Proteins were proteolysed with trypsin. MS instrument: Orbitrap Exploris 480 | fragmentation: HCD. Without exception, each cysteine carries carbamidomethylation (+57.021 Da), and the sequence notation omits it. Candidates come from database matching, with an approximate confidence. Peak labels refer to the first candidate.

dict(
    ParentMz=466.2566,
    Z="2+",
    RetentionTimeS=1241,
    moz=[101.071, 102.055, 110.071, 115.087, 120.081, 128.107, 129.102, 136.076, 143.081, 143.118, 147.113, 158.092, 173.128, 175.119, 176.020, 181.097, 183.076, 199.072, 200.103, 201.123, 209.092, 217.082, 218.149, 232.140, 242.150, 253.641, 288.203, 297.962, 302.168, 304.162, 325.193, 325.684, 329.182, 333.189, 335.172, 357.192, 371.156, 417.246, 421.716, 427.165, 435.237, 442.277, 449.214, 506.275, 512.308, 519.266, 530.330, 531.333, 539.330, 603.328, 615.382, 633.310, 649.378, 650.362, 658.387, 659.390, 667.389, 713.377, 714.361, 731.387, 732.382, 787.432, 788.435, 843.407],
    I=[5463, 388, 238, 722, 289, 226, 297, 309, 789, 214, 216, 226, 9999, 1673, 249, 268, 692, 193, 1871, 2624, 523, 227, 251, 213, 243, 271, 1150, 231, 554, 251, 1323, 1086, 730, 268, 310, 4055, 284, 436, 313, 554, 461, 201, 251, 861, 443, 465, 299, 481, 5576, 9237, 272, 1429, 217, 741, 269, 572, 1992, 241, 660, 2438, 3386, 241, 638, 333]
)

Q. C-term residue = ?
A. The residue is arginine (R).

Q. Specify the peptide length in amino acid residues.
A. 8 residues.

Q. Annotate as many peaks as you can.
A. 101.071 [imm. Q], 158.092 [y1-NH3+], 173.128 [a2+], 175.119 [y1+], 201.123 [b2+], 242.150 [internal-IQ], 253.641 [y4++], 288.203 [y2+], 302.168 [y5++], 329.182 [b3+], 435.237 [y3+], 442.277 [y4-CH4SO+], 506.275 [y4+], 539.330 [y5-CH4SO+], 603.328 [y5+], 667.389 [y6-CH4SO+], 714.361 [y6-NH3+], 731.387 [y6+]

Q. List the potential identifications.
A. SIQPAM[Oxidation]LR [99%]

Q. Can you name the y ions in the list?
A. y1, y2, y3, y4, y5 and y6.

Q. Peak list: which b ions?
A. b2 and b3.

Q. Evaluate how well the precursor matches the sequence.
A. That is an error of +3.2 ppm, since the calculated m/z is 466.2551.

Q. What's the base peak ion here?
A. Peak m/z 173.128 -> a2+: the first 2 residues (SI), charge 1+, minus CO.